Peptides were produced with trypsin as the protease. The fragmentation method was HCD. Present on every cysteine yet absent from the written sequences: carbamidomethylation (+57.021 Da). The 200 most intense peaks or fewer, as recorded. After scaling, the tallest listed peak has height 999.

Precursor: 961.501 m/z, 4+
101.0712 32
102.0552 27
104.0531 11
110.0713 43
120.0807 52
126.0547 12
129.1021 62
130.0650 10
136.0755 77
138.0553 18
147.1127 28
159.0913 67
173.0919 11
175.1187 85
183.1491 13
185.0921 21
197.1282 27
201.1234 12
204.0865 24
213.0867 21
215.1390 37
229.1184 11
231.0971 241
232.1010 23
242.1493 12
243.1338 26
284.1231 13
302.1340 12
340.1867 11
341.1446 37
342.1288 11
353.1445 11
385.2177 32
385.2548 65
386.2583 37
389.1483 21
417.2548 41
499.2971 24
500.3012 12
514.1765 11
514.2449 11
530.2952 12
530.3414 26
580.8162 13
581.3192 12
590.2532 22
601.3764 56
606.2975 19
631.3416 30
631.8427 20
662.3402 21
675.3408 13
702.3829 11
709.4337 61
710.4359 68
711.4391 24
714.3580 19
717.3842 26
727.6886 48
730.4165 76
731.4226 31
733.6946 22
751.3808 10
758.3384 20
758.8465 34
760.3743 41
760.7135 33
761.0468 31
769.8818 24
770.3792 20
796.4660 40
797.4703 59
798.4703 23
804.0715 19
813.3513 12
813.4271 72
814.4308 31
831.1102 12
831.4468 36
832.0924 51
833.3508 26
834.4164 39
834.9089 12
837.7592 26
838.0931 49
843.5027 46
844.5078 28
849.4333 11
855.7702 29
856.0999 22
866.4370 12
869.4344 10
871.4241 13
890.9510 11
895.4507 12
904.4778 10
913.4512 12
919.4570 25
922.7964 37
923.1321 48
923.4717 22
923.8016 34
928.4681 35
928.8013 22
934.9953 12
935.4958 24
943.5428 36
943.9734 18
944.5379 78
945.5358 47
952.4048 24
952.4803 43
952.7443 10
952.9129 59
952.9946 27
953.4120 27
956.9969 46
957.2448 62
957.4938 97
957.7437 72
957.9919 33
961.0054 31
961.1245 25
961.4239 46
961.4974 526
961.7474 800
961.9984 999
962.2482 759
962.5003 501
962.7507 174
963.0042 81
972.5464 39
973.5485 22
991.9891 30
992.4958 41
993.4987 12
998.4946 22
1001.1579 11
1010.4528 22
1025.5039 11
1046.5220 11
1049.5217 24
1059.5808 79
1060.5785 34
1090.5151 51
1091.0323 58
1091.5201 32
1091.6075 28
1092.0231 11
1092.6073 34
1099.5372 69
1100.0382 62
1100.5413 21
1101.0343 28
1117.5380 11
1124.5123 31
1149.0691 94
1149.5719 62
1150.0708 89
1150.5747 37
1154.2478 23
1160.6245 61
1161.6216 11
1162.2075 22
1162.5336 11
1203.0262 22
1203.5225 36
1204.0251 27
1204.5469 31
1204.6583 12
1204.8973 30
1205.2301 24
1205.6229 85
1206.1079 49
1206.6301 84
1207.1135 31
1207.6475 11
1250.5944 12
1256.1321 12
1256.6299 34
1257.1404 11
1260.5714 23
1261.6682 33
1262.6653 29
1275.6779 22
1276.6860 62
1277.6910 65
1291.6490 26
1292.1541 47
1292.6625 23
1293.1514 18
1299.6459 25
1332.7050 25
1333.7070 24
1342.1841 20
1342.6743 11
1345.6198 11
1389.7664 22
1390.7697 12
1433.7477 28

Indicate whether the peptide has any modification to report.
Nope.

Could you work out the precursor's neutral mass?
3841.975 Da, where the mass equals 4 times (m/z − 1.00728).

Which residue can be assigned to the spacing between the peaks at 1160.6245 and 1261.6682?
The peaks are 101.0437 apart, matching threonine (T) with residue mass 101.0477.

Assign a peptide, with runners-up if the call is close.
RLDQVEQELNELRETEGGTVLTATTSELEAINKR
Assignment confidence: firm
Runners-up: none found

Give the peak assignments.
* 175.1187 = y1
* 417.2548 = y3
* 530.3414 = y4
* 601.3764 = y5
* 730.4165 = y6
* 843.5027 = y7
* 972.5464 = y8
* 1059.5808 = y9
* 530.2952 = y9^2+
* 1160.6245 = y10
* 580.8162 = y10^2+
* 1261.6682 = y11
* 631.3416 = y11^2+
* 1332.7050 = y12
* 1433.7477 = y13
* 717.3842 = y13^2+
* 385.2177 = b3
* 869.4344 = b7
* 998.4946 = b8
* 991.9891 = b16^2+
* 1099.5372 = b19^2+
* 1149.0691 = b20^2+
* 1205.6229 = b21^2+
* 804.0715 = b21^3+
* 1256.1321 = b22^2+
* 837.7592 = b22^3+
* 1291.6490 = b23^2+
* 1342.1841 = b24^2+
* 1090.5151 = b19-H2O^2+
* 1091.0323 = b19-NH3^2+
* 956.9969 = p-H2O^4+
* 957.2448 = p-NH3^4+
* 961.4974 = p^4+
* 101.0712 = imm. Q
* 102.0552 = imm. E
* 581.3192 = y10^2+ 13C
* 631.8427 = y11^2+ 13C
* 731.4226 = y6 13C
* 838.0931 = b22^3+ 13C
* 844.5078 = y7 13C
* 957.4938 = p-NH3^4+ 13C
* 957.7437 = p-NH3^4+ 13C2
* 957.9919 = p-NH3^4+ 13C3
* 961.7474 = p^4+ 13C
* 961.9984 = p^4+ 13C2
* 962.2482 = p^4+ 13C3
* 973.5485 = y8 13C
* 992.4958 = b16^2+ 13C
* 1060.5785 = y9 13C
* 1100.0382 = b19^2+ 13C
* 1100.5413 = b19^2+ 13C2
* 1101.0343 = b19^2+ 13C3
* 1149.5719 = b20^2+ 13C
* 1150.0708 = b20^2+ 13C2
* 1150.5747 = b20^2+ 13C3
* 1161.6216 = y10 13C
* 1256.6299 = b22^2+ 13C
* 1257.1404 = b22^2+ 13C2
* 1262.6653 = y11 13C
* 1292.1541 = b23^2+ 13C
* 1292.6625 = b23^2+ 13C2
* 1333.7070 = y12 13C
* 1342.6743 = b24^2+ 13C

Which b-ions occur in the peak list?
b3, b7, b8, b16, b19, b20, b21, b22, b23 and b24.

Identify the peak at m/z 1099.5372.
The ion observed at m/z 1099.5372 is b19^2+. It represents the first 19 residues (RLDQVEQELNELRETEGGT), charge 2+.